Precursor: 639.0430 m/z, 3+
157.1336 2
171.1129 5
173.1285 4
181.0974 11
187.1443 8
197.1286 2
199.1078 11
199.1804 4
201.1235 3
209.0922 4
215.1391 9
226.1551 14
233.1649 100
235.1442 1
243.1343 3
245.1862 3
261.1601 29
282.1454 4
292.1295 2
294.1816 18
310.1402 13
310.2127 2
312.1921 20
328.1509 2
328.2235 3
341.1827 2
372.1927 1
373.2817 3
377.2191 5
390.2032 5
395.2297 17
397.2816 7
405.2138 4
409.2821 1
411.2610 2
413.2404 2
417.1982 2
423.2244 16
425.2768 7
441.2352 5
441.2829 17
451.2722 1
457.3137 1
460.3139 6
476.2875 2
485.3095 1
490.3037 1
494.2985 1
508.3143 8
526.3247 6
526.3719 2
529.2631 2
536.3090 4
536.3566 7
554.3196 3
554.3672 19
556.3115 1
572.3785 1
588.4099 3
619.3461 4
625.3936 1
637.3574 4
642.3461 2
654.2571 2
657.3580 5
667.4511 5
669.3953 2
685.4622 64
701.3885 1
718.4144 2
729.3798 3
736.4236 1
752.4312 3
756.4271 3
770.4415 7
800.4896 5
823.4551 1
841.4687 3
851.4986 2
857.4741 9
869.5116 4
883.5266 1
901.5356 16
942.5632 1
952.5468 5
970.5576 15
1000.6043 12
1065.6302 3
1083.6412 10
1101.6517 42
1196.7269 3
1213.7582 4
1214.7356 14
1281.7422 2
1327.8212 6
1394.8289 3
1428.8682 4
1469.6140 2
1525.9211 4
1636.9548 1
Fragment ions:
245.1862: y2 +LL
373.2817: y3 +K
187.1443: y3^2
460.3139: y4 +S
588.4099: y5 +K
685.4622: y6 +P
800.4896: y7 +D
901.5356: y8 +T
451.2722: y8^2
1000.6043: y9 +V
1101.6517: y10 +T
1214.7356: y11 +I
1327.8212: y12 +L
1428.8682: y13 +T
1525.9211: y14 +P
261.1601: b2 +FI
390.2032: b3 +E
701.3885: b6 +PTL
667.4511: y6-H2O
883.5266: y8-H2O
1083.6412: y10-H2O
1196.7269: y11-H2O
1636.9548: y15-H2O
372.1927: b3-H2O
233.1649: a2
171.1129: internal PT-CO
173.1285: internal TV-CO
181.0974: internal PT-H2O
197.1286: internal TL-H2O
199.1078: internal PT
201.1235: internal TV
215.1391: internal TL
226.1551: internal PK
243.1343: internal IE
294.1816: internal PTL-H2O
310.1402: internal EPT-H2O
310.2127: internal TLI-H2O
312.1921: internal PTL
328.1509: internal EPT
328.2235: internal TLI
341.1827: internal DPK
417.1982: internal TVTD
425.2768: internal PTLI
441.2352: internal IEPT
441.2829: internal PKSK
457.3137: internal KSKL
526.3247: internal PTLIT
554.3672: internal PKSKL
625.3936: internal PTLITV
Possible sequences:
1) FIEPTLITVTDPKSKLL: secure
Modifications: none | Chemical formula: C90H151N19O26 | Calculated mass: 1914.1078 Da | Share of listed intensity explained: 73% | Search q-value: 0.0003 | Protein: Multifunctional fusion protein (alh-6, G5EC31) | Location: 428-444 | Taxon: Caenorhabditis elegans | Neutral mass: 1914.107 Da

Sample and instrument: The sample under study is from Caenorhabditis elegans. Sample conditions: strain: syp-4::ha(ie29); gfp::cosa-1(meIs8); genotype: HA-tagged SYP-4, GFP-tagged COSA-1; material: meiotic nuclei from germline; time: young adult (48 hours after L1); medium: peptone-enriched nematode growth medium with E. coli OP50; treatment: bait: anti-HA antibody (SYP-4::HA); extract: anti-HA immunoprecipitation, in-gel digestion. The digest was prepared with chymotrypsin.